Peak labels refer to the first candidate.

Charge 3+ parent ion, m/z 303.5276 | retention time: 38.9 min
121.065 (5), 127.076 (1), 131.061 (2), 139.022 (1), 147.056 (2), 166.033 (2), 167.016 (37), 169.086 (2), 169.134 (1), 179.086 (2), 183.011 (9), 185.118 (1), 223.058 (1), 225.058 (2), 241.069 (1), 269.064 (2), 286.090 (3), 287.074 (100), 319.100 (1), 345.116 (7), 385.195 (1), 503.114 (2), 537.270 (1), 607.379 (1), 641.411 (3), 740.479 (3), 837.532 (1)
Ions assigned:
641.411: y5
740.479: y6
837.532: y7
Top hit: APVQRPKL
Probability: 0.90
Mods: none; Formula: C41H73N13O10; Calculated mass: 907.5603 Da; Mass error: +0.7 ppm; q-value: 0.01; From protein: FERM domain-containing protein 8 (FRMD8, Q9BZ67); Residues: 396-403; Stretches of unproven order: Q4-L8

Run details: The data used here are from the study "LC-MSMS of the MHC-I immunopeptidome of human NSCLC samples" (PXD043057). The sample analysed here came from Homo sapiens. Conditions of this sample: material: lung tumor tissue; clinical group: non-small cell lung carcinoma; extract: MHC class I immunoprecipitation (W6/32), eluted peptides. Protease: none. What were the spectra measured on? orbitrap.